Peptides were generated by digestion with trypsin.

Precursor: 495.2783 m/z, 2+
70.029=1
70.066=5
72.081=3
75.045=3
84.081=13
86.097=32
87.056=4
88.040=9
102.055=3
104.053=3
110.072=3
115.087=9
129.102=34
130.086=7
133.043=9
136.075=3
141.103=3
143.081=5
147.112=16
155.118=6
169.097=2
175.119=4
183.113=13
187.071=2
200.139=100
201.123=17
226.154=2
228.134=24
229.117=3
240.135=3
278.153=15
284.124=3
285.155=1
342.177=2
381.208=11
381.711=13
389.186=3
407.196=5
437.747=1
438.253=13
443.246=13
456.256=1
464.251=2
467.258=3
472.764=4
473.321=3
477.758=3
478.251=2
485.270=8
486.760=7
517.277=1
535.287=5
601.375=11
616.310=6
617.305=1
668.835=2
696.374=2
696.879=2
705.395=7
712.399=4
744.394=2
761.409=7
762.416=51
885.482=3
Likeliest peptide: NIGGIKEMK 50% / NLGGIKEMK 50%
The I/L forms fit the peaks equally well.
Peak labels, assuming the first: 84.081 [K-NH3 immonium] | 86.097 [L/I immonium] | 87.056 [a1] | 102.055 [E immonium] | 104.053 [M immonium] | 129.102 [y1-H2O] | 130.086 [y1-NH3] | 147.112 [y1] | 200.139 [a2] | 228.134 [b2] | 278.153 [y2] | 285.155 [b3] | 342.177 [b4] | 381.711 [y7^2] | 389.186 [y3-H2O] | 407.196 [y3] | 438.253 [y8^2] | 486.760 [parent-NH3^2] | 517.277 [y4-H2O] | 535.287 [y4] | 705.395 [y6] | 712.399 [b7] | 762.416 [y7]